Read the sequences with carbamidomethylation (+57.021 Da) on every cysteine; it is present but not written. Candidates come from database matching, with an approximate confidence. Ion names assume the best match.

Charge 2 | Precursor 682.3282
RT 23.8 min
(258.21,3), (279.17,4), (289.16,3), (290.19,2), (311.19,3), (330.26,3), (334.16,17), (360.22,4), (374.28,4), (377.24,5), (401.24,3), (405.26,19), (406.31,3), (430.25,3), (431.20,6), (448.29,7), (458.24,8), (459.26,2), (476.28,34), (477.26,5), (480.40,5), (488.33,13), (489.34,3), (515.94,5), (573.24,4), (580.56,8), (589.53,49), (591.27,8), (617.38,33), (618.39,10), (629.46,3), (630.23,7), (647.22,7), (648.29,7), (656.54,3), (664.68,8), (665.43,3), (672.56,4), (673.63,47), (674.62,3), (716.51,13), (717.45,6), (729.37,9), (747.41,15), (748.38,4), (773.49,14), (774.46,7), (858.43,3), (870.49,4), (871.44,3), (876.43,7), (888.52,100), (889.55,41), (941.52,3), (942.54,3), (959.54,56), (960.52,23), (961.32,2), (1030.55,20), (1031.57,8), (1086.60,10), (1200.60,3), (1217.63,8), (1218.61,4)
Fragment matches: y3 at 374.28, y4 at 488.33, y5 at 617.38, y6 at 716.51, y7 at 773.49, y8 at 888.52, y9 at 959.54, y9++ at 480.40, y10 at 1030.55, y10++ at 515.94, y11++ at 589.53, b3 at 334.16, b4 at 405.26, b5 at 476.28, b6 at 591.27, b7 at 648.29, b8 at 747.41, b9 at 876.43, b12 at 1217.63, y8-H2O at 870.49, y9-H2O at 941.52, y11-H2O++ at 580.56, b5-H2O at 458.24, b6-H2O at 573.24, b7-H2O at 630.23, b8-H2O at 729.37, b9-H2O at 858.43, b11-H2O at 1086.60, b12-NH3 at 1200.60, a4 at 377.24, a5 at 448.29, p-H2O++ at 673.63, b4 isotope at 406.31, b5 isotope at 477.26, y4 isotope at 489.34, y5 isotope at 618.39, y6 isotope at 717.45, b8 isotope at 748.38, y7 isotope at 774.46, y8 isotope at 889.55, y9 isotope at 960.52, y10 isotope at 1031.57, b12 isotope at 1218.61
Peptide candidates: {"GEFAAN(deam)GVENNLK": 0.99}
Calculated monoisotopic mass: 1362.6416 Da
Error: +0.2 ppm
Explained intensity: 90%
Cleavages seen: 10 of 12
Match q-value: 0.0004

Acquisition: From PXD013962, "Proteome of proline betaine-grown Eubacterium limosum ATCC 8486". Sample species: Eubacterium limosum. Protein cleavage by trypsin. Acquisition was done on Orbitrap Fusion. The fragment scans are low resolution (about ±0.5 m/z).